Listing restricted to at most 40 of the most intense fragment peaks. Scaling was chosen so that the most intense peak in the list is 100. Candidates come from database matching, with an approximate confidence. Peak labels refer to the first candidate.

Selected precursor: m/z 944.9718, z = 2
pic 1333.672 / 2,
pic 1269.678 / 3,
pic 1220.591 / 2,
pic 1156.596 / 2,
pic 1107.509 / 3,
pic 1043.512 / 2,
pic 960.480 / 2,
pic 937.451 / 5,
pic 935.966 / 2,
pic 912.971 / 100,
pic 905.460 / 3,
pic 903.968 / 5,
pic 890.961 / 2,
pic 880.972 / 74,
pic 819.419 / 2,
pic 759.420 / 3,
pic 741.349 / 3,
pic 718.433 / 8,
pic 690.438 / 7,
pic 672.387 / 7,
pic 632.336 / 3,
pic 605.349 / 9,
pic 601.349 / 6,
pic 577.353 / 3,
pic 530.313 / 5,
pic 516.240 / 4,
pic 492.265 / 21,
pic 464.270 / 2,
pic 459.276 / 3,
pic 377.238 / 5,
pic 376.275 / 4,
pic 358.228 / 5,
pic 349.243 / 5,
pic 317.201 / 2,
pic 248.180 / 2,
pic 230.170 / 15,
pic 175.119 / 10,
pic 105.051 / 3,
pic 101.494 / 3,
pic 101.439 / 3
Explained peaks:
175.119 → y1 +R
632.336 → y5
377.238 → b1 +[+229.1629]-F
492.265 → b2 +D
605.349 → b3 +I
718.433 → b4 +I
516.240 → y4-NH3
1107.509 → y10-CH4SO
1220.591 → y11-CH4SO
1333.672 → y12-CH4SO
349.243 → a1
464.270 → a2
577.353 → a3
690.438 → a4
912.971 → parent-CH4SO^2
935.966 → parent-H2O^2
230.170 → intact tag
Call: [+229.1629]-FDIIM[+15.9949]SGM[+15.9949]TVTQER (confident)
PTMs: a TMT 6/10/11-plex tag on the N-terminus, oxidation on M5 and oxidation on M8
Precursor error: +0.9 ppm
Intensity explained: 57%
Bonds covered: 6 of 13
From protein: Amino acid ABC transporter substrate-binding protein (DQK91_19230, A0A6P1ZBH2)
Position in protein: 98-111
Observed mass: 1887.929 Da

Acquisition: Species of origin: Oceanidesulfovibrio marinus. The sample: run type: fraction series; strain: CS1; material: cells. The protease here was trypsin. Spectra from Q Exactive Plus, fragmentation method HCD.